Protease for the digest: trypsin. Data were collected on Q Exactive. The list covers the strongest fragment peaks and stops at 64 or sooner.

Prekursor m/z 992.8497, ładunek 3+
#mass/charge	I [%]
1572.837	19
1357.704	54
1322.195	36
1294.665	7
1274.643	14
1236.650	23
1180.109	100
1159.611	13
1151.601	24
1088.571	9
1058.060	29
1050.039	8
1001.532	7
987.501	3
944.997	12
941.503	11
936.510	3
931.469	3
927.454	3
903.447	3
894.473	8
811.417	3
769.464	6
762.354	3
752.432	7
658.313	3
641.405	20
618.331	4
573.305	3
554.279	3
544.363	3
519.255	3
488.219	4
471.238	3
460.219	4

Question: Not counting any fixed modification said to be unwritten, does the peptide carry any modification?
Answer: No reportable modification.

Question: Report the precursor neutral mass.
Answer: From (m/z − 1.00728) × 3 we get 2975.527 Da.

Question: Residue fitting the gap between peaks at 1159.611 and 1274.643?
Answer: Observed difference: 115.032. Matching residue: aspartate (D). Residue mass: 115.027.

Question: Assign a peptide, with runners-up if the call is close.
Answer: VYAGNLGWNLTSQGLKDAFGDQPGVLGAK
Probability correct: 99%

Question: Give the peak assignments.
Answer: 471.238 = internal-NLGW, 488.219 = b5-NH3, 618.331 = b6, 641.405 = y7, 658.313 = b7-NH3, 752.432 = y8-NH3, 769.464 = y8, 894.473 = y18^2, 941.503 = y10, 944.997 = b18^2, 1001.532 = y20^2, 1050.039 = y21-NH3^2, 1088.571 = b10, 1151.601 = y22^2, 1159.611 = y12, 1180.109 = y23^2, 1236.650 = y24^2, 1274.643 = y13, 1322.195 = y26^2, 1357.704 = y27^2, 1572.837 = y16

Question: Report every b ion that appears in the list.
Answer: b6, b10 and b18.